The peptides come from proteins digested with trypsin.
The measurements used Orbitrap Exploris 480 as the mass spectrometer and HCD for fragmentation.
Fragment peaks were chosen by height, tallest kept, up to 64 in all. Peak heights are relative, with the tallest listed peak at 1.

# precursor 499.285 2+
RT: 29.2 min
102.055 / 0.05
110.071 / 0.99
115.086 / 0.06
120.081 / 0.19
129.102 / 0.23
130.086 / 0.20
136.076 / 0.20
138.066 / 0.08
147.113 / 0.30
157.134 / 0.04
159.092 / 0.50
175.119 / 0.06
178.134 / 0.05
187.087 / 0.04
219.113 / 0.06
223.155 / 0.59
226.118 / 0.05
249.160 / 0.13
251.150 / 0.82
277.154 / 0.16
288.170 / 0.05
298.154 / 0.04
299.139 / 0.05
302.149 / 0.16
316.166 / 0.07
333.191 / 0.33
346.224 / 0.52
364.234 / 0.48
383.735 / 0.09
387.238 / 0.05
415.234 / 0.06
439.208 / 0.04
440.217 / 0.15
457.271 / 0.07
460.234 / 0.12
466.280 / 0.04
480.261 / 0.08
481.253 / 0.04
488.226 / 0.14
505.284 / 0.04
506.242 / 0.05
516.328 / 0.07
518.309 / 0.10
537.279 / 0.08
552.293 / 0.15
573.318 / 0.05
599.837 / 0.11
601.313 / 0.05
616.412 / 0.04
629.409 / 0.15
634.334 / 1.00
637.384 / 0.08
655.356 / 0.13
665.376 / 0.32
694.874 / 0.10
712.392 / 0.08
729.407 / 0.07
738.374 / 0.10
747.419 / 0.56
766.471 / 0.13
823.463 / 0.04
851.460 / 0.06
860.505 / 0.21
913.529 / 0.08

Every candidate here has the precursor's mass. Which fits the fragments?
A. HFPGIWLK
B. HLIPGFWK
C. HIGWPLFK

The answer is HLIPGFWK, option B.

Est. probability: 99%
Explained peaks: y1 = 147.113 | y2 = 333.191 | y3 = 480.261 | y4 = 537.279 | y5 = 634.334 | y6 = 747.419 | y7 = 860.505 | b2 = 251.150 | b3 = 364.234 | b5 = 518.309 | b6 = 665.376 | b7 = 851.460 | y1-H2O = 129.102 | y1-NH3 = 130.086 | y2-NH3 = 316.166 | b3-H2O = 346.224 | a2 = 223.155 | a6 = 637.384 | a7 = 823.463 | internal PGF = 302.149 | internal IPGF = 415.234 | internal PGFW = 488.226 | imm(H) = 110.071 | imm(F) = 120.081 | imm(W) = 159.092
Further peaks fit a co-eluting peptide: LYYMPQGEVFHLNKVR (4+, m/z 499.26): y1 = 175.119 | b2 = 277.154 | b3 = 440.217 | y4 = 516.328 | y5 = 629.409 | y6 = 766.471